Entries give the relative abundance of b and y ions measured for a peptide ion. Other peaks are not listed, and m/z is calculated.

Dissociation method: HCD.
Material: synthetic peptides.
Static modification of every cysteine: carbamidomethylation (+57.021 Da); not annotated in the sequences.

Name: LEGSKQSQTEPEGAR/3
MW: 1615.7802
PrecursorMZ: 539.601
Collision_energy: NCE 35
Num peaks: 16
175.119 10 y1
243.134 34 b2
303.178 15 y3
432.220 4 y4
480.243 3 b9++
529.273 100 y5
615.807 5 y11++
643.341 29 b6
658.315 19 y6
659.323 10 y12++
687.834 47 y13++
752.355 20 y14++
759.363 24 y7
887.422 7 y8
974.454 19 y9
1102.512 12 y10

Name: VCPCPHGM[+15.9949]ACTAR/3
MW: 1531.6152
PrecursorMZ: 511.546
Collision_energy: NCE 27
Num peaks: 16
175.119 1 y1
246.156 1 y2
260.106 19 b2
347.204 1 y3
460.197 5 y8++
507.234 1 y4
508.724 25 y9++
578.271 1 y5
588.739 6 y10++
637.265 100 y11++
717.281 5 y12++
725.307 1 y6
782.328 4 y7
919.387 1 y8
1016.440 13 y9
1176.471 1 y10

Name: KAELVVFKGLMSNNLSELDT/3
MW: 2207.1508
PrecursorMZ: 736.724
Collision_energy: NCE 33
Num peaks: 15
120.066 100 y1
200.139 28 b2
235.092 83 y2
329.182 22 b3
348.177 9 y3
442.266 33 b4
541.334 79 b5
640.403 70 b6
709.397 35 b13++
766.419 78 b14++
787.471 36 b7
822.961 23 b15++
866.477 20 b16++
930.998 23 b17++
1085.672 9 b10

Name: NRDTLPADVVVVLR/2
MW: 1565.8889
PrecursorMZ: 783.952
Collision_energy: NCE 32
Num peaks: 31
175.119 88 y1
271.151 28 b2
288.203 10 y2
386.178 35 b3
387.271 9 y3
442.217 17 b8++
484.300 4 y9++
486.340 7 y4
487.226 9 b4
491.751 41 b9++
541.285 46 b10++
585.408 6 y5
590.820 15 b11++
600.310 20 b5
640.354 4 b12++
684.477 97 y6
696.896 1 b13++
726.930 7 y13++
768.400 4 b7
799.504 7 y7
870.541 7 y8
883.427 96 b8
967.594 100 y9
982.495 20 b9
1080.678 15 y10
1081.564 17 b10
1180.632 18 b11
1181.725 26 y11
1279.700 14 b12
1296.752 30 y12
1392.785 19 b13

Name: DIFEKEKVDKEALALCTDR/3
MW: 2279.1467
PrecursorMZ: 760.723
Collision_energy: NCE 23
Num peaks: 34
175.119 16 y1
229.118 10 b2
290.146 2 y2
376.187 6 b3
391.194 7 y3
424.718 2 y7++
505.229 6 b4
551.224 33 y4
552.782 4 b9++
588.806 28 y10++
616.830 38 b10++
646.319 10 y11++
664.308 44 y5
681.351 40 b11++
695.853 8 y12++
716.870 58 b12++
735.345 71 y6
759.901 17 y13++
762.367 5 b6
773.412 100 b13++
808.930 70 b14++
824.422 11 y14++
848.429 30 y7
865.472 37 b15++
888.470 15 y15++
890.462 4 b7
919.467 25 y8
945.487 5 b16++
952.991 12 y16++
989.530 3 b8
1026.525 21 y17++
1048.509 14 y9
1053.525 11 b18++
1104.557 10 b9

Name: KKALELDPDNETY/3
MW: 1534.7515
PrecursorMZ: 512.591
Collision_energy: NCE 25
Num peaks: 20
129.102 3 b2++
182.081 100 y1
257.197 1 b2
283.129 29 y2
285.684 1 b5++
328.234 2 b3
342.226 3 b6++
399.740 18 b7++
441.318 2 b4
448.266 1 b8++
505.779 8 b9++
562.801 21 b10++
570.361 3 b5
627.322 74 b11++
677.846 95 b12++
683.445 4 b6
738.294 2 y6
798.472 14 b7
1010.552 3 b9
1124.595 1 b10

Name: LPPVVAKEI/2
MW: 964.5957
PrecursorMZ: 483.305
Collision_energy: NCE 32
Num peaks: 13
132.102 9 y1
211.144 37 b2
261.145 4 y2
308.197 3 b3
378.237 36 y7++
389.239 18 y3
417.758 7 b8++
426.763 100 y8++
460.277 19 y4
559.345 20 y5
658.413 8 y6
755.466 71 y7
852.519 7 y8

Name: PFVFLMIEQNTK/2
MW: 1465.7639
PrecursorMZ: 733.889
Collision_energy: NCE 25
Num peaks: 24
147.113 4 y1
245.128 100 b2
248.160 5 y2
344.197 80 b3
362.203 11 y3
432.218 1 y7++
490.262 15 y4
491.265 45 b4
562.294 1 y9++
604.349 42 b5
619.305 37 y5
685.363 1 y11++
732.389 52 y6
735.390 32 b6
848.474 14 b7
863.429 88 y7
976.513 58 y8
977.516 28 b8
1105.575 6 b9
1123.582 88 y9
1219.618 2 b10
1222.650 54 y10
1320.666 1 b11
1369.718 9 y11

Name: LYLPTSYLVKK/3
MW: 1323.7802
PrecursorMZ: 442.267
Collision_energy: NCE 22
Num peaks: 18
147.113 3 y1
244.184 1 y4++
275.208 1 y2
277.155 35 b2
325.715 1 y5++
369.231 1 y6++
374.276 2 y3
390.239 4 b3
419.755 2 y7++
468.282 86 y8++
487.360 3 y4
524.824 100 y9++
606.355 25 y10++
650.424 2 y5
675.371 1 b6
737.456 4 y6
838.503 5 y7
935.556 10 y8

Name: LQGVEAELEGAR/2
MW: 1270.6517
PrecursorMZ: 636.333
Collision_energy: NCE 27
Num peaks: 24
175.119 2 y1
242.150 46 b2
246.156 1 y2
299.171 17 b3
303.178 6 y3
398.240 10 b4
432.220 5 y4
437.717 1 y8++
487.251 1 y9++
515.762 1 y10++
527.282 3 b5
545.304 8 y5
579.791 12 y11++
598.320 1 b6
674.347 11 y6
727.362 1 b7
745.384 22 y7
840.446 1 b8
874.427 45 y8
969.489 1 b9
973.495 9 y9
1026.510 1 b10
1030.516 100 y10
1158.575 1 y11

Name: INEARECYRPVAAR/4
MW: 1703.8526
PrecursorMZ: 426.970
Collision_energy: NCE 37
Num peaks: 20
175.119 42 y1
228.134 3 b2
246.156 5 y2
257.161 10 y5++
317.193 18 y3
335.211 5 y6++
357.177 2 b3
357.182 2 b6++
416.262 12 y4
416.743 11 y7++
426.556 4 y10+++
450.235 55 y11+++
487.242 9 b12+++
493.249 22 y12+++
496.758 25 y8++
510.921 1 b13+++
513.314 92 y5
531.263 100 y13+++
561.280 30 y9++
796.392 1 y13++

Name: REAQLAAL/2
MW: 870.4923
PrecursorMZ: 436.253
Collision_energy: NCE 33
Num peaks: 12
132.102 56 y1
203.139 42 y2
243.127 16 b4++
274.176 1 y3
286.151 1 b2
299.669 9 b5++
335.188 3 b6++
357.188 5 b3
485.247 92 b4
598.331 100 b5
669.368 92 b6
740.405 40 b7